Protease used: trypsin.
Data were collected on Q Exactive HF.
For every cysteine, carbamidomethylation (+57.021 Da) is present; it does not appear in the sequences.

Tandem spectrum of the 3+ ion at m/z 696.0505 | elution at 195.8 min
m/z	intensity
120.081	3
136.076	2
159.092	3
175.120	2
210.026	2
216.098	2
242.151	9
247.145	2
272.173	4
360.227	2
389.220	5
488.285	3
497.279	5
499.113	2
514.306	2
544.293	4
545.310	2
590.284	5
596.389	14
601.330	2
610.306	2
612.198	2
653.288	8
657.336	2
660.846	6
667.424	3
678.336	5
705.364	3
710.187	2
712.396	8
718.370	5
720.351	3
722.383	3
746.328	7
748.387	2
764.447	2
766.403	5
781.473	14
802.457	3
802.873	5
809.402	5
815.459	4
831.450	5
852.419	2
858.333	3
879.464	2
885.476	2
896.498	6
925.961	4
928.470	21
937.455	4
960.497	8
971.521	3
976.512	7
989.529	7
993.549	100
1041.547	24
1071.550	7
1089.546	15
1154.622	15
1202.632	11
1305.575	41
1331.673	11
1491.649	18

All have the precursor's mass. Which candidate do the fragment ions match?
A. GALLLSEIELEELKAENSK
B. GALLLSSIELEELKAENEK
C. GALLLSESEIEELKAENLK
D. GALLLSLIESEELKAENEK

GALLLSSIELEELKAENEK, listed as B. Number of matched b and y ions: 2 for A, 9 for B, 2 for C and 7 for D.

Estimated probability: 99%
Peak assignments:
mz,ion
590.284,y5
718.370,y6
831.450,y7
960.497,y8
1089.546,y9
1202.632,y10
1331.673,y11
766.403,y13^2+
242.151,b3
1071.550,y9-H2O
657.336,y11-H2O^2+